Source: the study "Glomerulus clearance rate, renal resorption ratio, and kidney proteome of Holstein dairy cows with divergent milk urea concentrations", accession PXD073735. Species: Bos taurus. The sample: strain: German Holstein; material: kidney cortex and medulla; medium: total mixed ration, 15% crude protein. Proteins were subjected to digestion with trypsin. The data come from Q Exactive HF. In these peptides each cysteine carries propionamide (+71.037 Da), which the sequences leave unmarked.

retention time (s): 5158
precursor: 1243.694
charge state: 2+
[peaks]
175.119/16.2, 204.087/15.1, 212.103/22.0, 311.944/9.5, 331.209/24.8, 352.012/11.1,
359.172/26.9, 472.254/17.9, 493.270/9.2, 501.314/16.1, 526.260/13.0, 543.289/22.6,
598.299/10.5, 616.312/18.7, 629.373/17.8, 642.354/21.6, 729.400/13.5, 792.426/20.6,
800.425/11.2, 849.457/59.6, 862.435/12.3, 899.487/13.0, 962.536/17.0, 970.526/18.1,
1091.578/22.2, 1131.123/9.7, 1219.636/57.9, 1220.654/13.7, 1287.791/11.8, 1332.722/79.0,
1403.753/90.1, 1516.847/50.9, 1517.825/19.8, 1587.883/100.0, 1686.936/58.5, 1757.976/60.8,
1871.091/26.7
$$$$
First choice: SGLPNFLAVALALQELGYQAVGVR (prob. 99%)
Elemental formula: C114H184N30O32; Calculated mass: 2485.3693 Da; Explained intensity: 88%; Cleavages seen: 16 of 23; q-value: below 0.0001
Annotation: 175.119 is y1+ | 331.209 is y3+ | 501.314 is y5+ | 629.373 is y6+ | 792.426 is y7+ | 849.457 is y8+ | 962.536 is y9+ | 1091.578 is y10+ | 1219.636 is y11+ | 1332.722 is y12+ | 1403.753 is y13+ | 1516.847 is y14+ | 1587.883 is y15+ | 1686.936 is y16+ | 1757.976 is y17+ | 1871.091 is y18+ | 616.312 is b6+ | 729.400 is b7+ | 800.425 is b8+ | 899.487 is b9+ | 970.526 is b10+ | 598.299 is b6-H2O+ | 212.103 is int PN | 359.172 is int PNF | 472.254 is int LPNF | 543.289 is int PNFLA | 642.354 is int PNFLAV